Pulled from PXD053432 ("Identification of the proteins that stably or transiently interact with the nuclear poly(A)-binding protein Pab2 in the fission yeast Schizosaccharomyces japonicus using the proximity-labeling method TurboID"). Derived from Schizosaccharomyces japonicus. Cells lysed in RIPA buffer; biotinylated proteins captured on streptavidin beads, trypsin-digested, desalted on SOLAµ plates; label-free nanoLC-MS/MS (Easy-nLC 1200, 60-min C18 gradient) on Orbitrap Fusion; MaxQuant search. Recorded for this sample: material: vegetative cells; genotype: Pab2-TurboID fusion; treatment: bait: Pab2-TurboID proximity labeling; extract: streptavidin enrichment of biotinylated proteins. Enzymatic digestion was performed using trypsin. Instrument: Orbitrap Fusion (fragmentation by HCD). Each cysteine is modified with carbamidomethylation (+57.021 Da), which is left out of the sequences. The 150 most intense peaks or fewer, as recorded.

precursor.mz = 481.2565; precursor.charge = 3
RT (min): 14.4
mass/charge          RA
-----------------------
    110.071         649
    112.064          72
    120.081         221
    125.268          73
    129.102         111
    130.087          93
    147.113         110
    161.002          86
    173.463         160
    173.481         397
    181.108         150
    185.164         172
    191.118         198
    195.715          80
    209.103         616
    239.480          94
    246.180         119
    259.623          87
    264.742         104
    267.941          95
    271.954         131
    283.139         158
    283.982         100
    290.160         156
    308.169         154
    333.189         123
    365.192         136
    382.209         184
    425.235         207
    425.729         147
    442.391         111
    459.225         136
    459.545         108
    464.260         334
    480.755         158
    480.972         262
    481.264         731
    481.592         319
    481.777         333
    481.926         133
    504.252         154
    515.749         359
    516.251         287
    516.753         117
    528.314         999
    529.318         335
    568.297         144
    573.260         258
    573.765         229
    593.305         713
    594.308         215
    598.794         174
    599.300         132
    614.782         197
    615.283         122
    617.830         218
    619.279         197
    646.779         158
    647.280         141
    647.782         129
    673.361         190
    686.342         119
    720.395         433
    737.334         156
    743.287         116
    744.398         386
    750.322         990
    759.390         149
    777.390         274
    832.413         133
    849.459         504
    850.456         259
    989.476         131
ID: HAVGVEPSHPANVK (prob. 99%)
Elemental formula: C63H100N20O19; Precursor mass error: +0.2 ppm; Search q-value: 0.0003; Precursor neutral mass: 1440.748 Da; Order not shown by the fragments: H1-A2, P7-S8, P10-N12
Peak assignments: 147.113 = y1; 246.180 = y2; 528.314 = y5; 333.189 = y6²⁺; 849.459 = y8; 425.235 = y8²⁺; 209.103 = b2; 308.169 = b3; 365.192 = b4; 464.260 = b5; 593.305 = b6; 777.390 = b8; 598.794 = b12²⁺; 129.102 = y1-H2O; 130.087 = y1-NH3; 290.160 = b3-H2O; 181.108 = a2; 283.139 = internal PAN; 382.209 = internal PANV; 110.071 = imm. H; 529.318 = y5 isotope; 594.308 = b6 isotope; 599.300 = b12²⁺ isotope; 850.456 = y8 isotope